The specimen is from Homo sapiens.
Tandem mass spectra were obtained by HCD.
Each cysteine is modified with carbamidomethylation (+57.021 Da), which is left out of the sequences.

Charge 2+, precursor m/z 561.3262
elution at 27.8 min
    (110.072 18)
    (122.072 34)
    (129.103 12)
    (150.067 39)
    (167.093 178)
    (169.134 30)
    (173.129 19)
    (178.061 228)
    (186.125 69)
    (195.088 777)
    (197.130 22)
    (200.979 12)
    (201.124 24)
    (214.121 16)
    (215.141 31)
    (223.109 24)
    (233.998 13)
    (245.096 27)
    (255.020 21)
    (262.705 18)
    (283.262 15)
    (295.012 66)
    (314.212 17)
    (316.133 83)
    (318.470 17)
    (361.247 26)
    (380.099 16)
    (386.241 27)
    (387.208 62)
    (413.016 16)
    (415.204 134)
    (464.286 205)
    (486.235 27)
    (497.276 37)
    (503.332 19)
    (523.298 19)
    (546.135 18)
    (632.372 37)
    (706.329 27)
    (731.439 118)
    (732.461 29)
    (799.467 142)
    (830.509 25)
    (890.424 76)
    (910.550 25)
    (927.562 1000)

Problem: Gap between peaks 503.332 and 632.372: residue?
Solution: The spacing comes out at 129.040. That corresponds to glutamate (E), residue mass 129.043.

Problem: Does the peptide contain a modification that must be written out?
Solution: Modifications to report: none.

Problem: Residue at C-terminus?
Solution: Lysine (K).

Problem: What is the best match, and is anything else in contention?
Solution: GHPVVESLRK
Reliability: 99%

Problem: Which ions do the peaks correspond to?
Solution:
| m/z | ion |
|---|---|
| 110.072 | immonium H |
| 129.103 | y1-H2O |
| 167.093 | a2 |
| 169.134 | internal PV-CO |
| 173.129 | internal SL-CO |
| 195.088 | b2 |
| 197.130 | internal PV |
| 201.124 | internal SL |
| 464.286 | y8²⁺ |
| 503.332 | y4 |
| 632.372 | y5 |
| 731.439 | y6 |
| 830.509 | y7 |
| 927.562 | y8 |

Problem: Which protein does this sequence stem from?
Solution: Ribulose-phosphate 3-epimerase (RPE, Q96AT9), residues 50 to 59 (not unique: other genes encoding it, 1).

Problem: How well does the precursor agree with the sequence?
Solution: The m/z should be 561.3249 in theory, so the error is +2.3 ppm.